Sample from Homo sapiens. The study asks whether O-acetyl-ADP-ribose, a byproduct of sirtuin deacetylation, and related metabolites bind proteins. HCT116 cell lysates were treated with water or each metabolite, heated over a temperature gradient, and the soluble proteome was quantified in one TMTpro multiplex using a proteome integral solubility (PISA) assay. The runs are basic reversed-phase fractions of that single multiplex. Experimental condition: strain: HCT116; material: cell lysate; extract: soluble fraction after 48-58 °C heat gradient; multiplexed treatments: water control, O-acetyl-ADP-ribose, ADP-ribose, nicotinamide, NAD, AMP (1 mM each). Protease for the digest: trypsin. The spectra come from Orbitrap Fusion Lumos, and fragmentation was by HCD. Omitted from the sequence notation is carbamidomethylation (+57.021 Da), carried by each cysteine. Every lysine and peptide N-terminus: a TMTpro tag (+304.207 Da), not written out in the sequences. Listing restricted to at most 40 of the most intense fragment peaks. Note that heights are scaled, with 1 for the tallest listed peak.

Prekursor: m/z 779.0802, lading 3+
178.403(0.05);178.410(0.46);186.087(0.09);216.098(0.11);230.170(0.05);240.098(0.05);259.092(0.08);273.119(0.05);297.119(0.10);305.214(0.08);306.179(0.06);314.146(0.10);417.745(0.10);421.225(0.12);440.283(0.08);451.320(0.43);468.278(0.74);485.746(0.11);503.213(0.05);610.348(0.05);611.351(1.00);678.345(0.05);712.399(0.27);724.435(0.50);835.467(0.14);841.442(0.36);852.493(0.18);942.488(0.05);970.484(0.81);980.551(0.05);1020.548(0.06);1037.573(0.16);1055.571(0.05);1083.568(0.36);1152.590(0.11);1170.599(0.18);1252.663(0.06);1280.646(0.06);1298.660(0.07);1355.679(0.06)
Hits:
1. YPFEELSQGQQLCK (99%)
Chemical formula: C92[13C]14H165N21[15N]4O31S | Precursor error: +0.5 ppm | Intensity explained: 85% | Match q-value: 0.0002 | Protein match: Protein FAM76B (FAM76B, Q5HYJ3) | Position in protein: 16-29 | Protein's organism: Homo sapiens | Measured neutral mass: 2334.219 Da | Residues whose order the peaks leave open: P2-F3
Matched peaks:
178.403(0.05) "unknown";178.410(0.46) "unknown";186.087(0.09) "QG internal";216.098(0.11) "SQ internal";230.170(0.05) "unknown";240.098(0.05) "unknown";259.092(0.08) "EE internal";273.119(0.05) "SQG internal";297.119(0.10) "unknown";305.214(0.08) "intact tag";306.179(0.06) "y2++";314.146(0.10) "QGQ internal";417.745(0.10) "unknown";421.225(0.12) "unknown";440.283(0.08) "a1";451.320(0.43) "y1";468.278(0.74) "b1";485.746(0.11) "unknown";503.213(0.05) "PFEE internal";610.348(0.05) "unknown";611.351(1.00) "y2";678.345(0.05) "unknown";712.399(0.27) "b3";724.435(0.50) "y3";835.467(0.14) "y4-NH3";841.442(0.36) "b4";852.493(0.18) "y4";942.488(0.05) "a5";970.484(0.81) "b5";980.551(0.05) "y5";1020.548(0.06) "y6-NH3";1037.573(0.16) "y6";1055.571(0.05) "a6";1083.568(0.36) "b6";1152.590(0.11) "b7-H2O";1170.599(0.18) "b7";1252.663(0.06) "y8";1280.646(0.06) "b8-H2O";1298.660(0.07) "b8";1355.679(0.06) "b9"